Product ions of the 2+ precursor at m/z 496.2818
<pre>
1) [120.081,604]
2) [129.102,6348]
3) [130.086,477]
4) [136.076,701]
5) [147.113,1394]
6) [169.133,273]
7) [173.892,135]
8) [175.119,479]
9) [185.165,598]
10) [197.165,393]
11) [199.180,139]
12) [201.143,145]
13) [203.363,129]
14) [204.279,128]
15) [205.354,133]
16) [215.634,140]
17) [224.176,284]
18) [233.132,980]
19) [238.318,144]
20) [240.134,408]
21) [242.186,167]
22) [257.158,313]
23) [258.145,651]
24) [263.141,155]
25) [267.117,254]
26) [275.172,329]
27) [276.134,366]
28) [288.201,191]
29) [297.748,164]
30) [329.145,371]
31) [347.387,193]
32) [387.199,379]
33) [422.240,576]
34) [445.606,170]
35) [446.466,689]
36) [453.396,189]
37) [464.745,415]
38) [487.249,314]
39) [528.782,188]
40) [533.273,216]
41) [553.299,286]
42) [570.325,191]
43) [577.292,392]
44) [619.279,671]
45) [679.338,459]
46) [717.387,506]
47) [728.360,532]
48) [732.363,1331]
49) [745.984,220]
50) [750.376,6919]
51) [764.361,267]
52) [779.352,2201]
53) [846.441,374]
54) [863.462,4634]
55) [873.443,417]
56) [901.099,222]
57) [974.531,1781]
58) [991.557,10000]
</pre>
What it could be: {"KLAEQFQK": "high, 99%"}
PTMs: none | Elemental formula: C45H74N12O13 | Mass error: -0.8 ppm | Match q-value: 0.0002
Peak assignments:
- Imm-F, 120.081
- y(1)-H2O, 129.102
- y(1)-NH3, 130.086
- y(1), 147.113
- b(2)-H2O, 224.176
- b(2), 242.186
- y(2)-H2O, 257.158
- y(2)-NH3, 258.145
- y(2), 275.172
- int(AEQ), 329.145
- y(3), 422.240
- y(4)-NH3, 533.273
- b(5)-NH3, 553.299
- b(5), 570.325
- y(5), 679.338
- b(6), 717.387
- y(6)-H2O, 732.363
- y(6), 750.376
- y(7)-NH3, 846.441
- y(7), 863.462
- precursor, 991.557

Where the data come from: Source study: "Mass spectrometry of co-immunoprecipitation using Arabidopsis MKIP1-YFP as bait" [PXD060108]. The analysed material came from Arabidopsis thaliana. Experimental condition: strain: Col-0; extract: anti-YFP co-immunoprecipitate. The sample was digested using trypsin. Instrument | Q Exactive. These are deconvoluted peaks, so an ion of higher charge, the precursor included, can appear at its 1+ m/z.